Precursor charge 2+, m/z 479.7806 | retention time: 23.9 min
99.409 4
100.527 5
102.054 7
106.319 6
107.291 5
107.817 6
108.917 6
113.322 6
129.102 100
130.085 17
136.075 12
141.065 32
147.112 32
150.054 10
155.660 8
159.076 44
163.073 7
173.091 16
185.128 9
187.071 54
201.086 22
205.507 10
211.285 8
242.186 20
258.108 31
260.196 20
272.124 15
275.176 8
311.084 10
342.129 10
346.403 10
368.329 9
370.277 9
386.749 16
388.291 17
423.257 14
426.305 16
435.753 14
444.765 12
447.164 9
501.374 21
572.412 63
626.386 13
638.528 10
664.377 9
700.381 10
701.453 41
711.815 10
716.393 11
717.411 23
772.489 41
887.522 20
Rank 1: ADAEALKIK
Confidence: secure
PTMs: none
Formula: C42H75N11O14
Theoretical neutral mass: 957.5495 Da
Error: -3.0 ppm
Cleavages seen: 8 of 8
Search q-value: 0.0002
Organism: Flavobacterium johnsoniae
Fragment assignments: 102.05 (imm E), 129.10 (y1-H2O), 130.09 (y1-NH3), 147.11 (y1), 159.08 (a2), 173.09 (internal AE-CO), 185.13 (internal AL), 187.07 (b2), 201.09 (internal AE), 242.19 (y2-H2O), 258.11 (b3), 260.20 (y2), 272.12 (internal AEA), 370.28 (y3-H2O), 386.75 (y7(2+)), 388.29 (y3), 426.31 (internal ALKI), 435.75 (y8-NH3(2+)), 501.37 (y4), 572.41 (y5), 701.45 (y6), 772.49 (y7), 887.52 (y8)

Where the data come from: Material from Flavobacterium johnsoniae UW101 was analysed. The sample: strain: UW101; extract: SDS-PAGE gel bands, trypsin digest. The digesting enzyme was trypsin. Acquired on Orbitrap Fusion Lumos.